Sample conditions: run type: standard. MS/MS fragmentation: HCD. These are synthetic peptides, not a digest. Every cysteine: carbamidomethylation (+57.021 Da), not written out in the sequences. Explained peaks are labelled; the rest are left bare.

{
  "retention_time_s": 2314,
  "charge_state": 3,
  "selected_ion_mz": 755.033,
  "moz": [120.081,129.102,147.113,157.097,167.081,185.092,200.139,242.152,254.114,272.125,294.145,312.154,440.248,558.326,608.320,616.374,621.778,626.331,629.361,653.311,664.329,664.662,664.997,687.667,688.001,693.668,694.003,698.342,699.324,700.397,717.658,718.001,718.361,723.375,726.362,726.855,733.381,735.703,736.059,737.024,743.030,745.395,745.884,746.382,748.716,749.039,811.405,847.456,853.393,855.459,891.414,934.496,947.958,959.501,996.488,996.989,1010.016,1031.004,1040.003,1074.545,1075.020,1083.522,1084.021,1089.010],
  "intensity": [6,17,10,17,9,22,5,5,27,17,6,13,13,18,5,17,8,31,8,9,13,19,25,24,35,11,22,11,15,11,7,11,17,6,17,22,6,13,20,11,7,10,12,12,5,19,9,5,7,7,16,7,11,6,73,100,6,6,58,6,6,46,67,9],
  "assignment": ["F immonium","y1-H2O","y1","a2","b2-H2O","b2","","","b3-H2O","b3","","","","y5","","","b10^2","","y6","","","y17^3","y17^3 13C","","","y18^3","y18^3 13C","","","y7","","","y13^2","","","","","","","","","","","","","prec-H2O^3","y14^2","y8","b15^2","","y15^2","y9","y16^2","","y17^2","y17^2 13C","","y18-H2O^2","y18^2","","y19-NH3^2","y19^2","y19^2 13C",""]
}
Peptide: PSSPLCWREESSFAAPNSLK
Confidence: secure
PTMs: only the fixed ones
Molecular formula: C99H151N27O32S
Intensity explained: 64%
Bonds covered: 14 of 19
Observed mass: 2262.077 Da
Order taken from the database: R8-E10, P16-L19